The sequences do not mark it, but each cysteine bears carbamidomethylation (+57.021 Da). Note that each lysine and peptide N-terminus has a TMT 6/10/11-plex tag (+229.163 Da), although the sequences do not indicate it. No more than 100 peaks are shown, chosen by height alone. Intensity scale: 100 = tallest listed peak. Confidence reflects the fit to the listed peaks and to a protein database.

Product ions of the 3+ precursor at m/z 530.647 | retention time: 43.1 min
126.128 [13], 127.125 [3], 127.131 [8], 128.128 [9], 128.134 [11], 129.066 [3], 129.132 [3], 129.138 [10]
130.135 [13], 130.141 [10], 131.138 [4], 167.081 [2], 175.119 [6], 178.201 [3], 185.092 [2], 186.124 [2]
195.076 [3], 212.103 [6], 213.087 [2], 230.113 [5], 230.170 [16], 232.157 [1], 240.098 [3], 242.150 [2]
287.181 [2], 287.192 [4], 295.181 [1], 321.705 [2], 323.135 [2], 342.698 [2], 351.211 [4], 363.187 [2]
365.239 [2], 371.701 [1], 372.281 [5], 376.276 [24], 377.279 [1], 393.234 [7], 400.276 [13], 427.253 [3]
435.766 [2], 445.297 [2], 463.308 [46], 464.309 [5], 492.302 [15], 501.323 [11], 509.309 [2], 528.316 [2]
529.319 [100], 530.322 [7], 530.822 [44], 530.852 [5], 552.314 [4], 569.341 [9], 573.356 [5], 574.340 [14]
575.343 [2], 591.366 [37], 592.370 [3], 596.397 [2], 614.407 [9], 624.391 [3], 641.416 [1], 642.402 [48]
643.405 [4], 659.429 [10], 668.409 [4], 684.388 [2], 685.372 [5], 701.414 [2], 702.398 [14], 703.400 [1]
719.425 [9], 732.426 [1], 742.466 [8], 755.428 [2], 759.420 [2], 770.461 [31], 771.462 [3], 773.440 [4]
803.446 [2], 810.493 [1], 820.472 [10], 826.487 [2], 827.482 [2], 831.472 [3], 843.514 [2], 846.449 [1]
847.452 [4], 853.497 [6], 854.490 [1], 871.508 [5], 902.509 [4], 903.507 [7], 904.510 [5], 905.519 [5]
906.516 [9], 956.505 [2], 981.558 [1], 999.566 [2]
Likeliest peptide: GLELQTQQSK
P(correct): 0.99
Molecular formula: C63[13C]8H122N16[15N]2O22; Calculated mass: 1588.9190 Da; Explained intensity: 59%; Cleavages seen: 8 of 9; Protein: Presequence protease, mitochondrial (Pitrm1, Q8K411); Residues: 541-550; Measured neutral mass: 1588.919 Da; Stretches of unproven order: E3-L4
Assignments: 376.276 (y1 +K), 463.308 (y2 +S), 232.157 (y2^2+), 591.366 (y3 +Q), 719.425 (y4 +Q), 820.472 (y5 +T), 287.192 (b1 +G), 400.276 (b2 +L), 642.402 (b4 +EL), 770.461 (b5 +Q), 871.508 (b6 +T), 999.566 (b7 +Q), 445.297 (y2-18), 573.356 (y3-18), 574.340 (y3-17), 287.181 (y3-18^2+), 701.414 (y4-18), 702.398 (y4-17), 351.211 (y4-18^2+), 803.446 (y5-17), 624.391 (b4-18), 853.497 (b6-18), 981.558 (b7-18), 372.281 (a2), 501.323 (a3), 614.407 (a4), 742.466 (a5), 843.514 (a6), 212.103 (int QT-18), 230.113 (int QT), 242.150 (int LQ), 230.170 (intact tag), 126.128 (reporter ion), 127.125 (reporter ion), 127.131 (reporter ion), 128.128 (reporter ion), 128.134 (reporter ion), 129.132 (reporter ion), 129.138 (reporter ion), 130.135 (reporter ion), 130.141 (reporter ion), 131.138 (reporter ion), 377.279 (y1 M+1), 464.309 (y2 M+1), 575.343 (y3-17 M+1), 592.370 (y3 M+1), 643.405 (b4 M+1), 703.400 (y4-17 M+1), 771.462 (b5 M+1)

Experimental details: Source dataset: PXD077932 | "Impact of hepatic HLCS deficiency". The sample is from Mus musculus. Sample details: run type: fraction series; material: liver; genotype: Hlcs floxed; time: 24 h fasted; tmt mix: eGFP-injected control and iCre-injected Hlcs liver knockout; fraction: 3. The digesting enzyme was trypsin. The spectra come from Orbitrap Fusion Lumos, and fragmentation was by HCD.